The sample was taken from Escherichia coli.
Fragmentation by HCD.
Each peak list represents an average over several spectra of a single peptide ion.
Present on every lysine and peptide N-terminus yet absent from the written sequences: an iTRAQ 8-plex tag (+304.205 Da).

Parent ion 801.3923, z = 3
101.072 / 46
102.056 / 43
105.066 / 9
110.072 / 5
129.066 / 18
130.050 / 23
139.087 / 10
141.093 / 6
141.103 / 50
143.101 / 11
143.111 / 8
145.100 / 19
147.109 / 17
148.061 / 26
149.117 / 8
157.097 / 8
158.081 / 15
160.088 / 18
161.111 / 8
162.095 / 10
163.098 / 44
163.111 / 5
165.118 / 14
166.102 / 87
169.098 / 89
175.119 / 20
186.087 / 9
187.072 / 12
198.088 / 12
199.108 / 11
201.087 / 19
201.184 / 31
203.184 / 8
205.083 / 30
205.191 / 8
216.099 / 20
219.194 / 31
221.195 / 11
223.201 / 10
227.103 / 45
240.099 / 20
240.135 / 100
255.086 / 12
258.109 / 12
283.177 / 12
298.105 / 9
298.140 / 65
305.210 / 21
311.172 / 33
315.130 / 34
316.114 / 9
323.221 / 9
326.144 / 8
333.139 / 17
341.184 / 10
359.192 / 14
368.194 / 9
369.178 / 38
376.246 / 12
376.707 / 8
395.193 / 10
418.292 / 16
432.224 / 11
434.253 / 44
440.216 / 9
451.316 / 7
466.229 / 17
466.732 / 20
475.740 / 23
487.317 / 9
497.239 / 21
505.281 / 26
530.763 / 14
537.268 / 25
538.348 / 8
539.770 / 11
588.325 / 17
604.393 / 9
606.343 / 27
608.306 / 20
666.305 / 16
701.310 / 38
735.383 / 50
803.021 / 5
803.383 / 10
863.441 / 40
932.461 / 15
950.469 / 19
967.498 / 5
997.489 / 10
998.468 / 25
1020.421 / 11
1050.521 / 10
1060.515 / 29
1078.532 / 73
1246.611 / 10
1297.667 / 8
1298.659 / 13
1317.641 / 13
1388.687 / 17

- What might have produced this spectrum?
  EATEQSQPAAALEAPAAEQGE
Match confidence: near certain
Alternatives: nothing close

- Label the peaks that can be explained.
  {"240.135": "int(PAA)", "1078.532": "b7", "298.140": "int(EAP)", "735.383": "b4", "101.072": "immonium Q", "434.253": "b1", "102.056": "immonium E", "863.441": "b5", "701.310": "y7", "369.178": "int(EAPA)", "315.130": "y3-H2O", "311.172": "int(PAAA)", "205.083": "y2", "1060.515": "b7-H2O", "606.343": "b3", "148.061": "y1", "505.281": "b2", "130.050": "y1-H2O", "497.239": "int(PAAEQ)", "305.210": "tag ion", "950.469": "b6", "333.139": "y3", "1388.687": "b11", "588.325": "b3-H2O", "932.461": "b6-H2O", "1317.641": "b10", "187.072": "y2-H2O", "1050.521": "a7", "1246.611": "b9", "368.194": "int(QPAA)", "316.114": "y3-NH3"}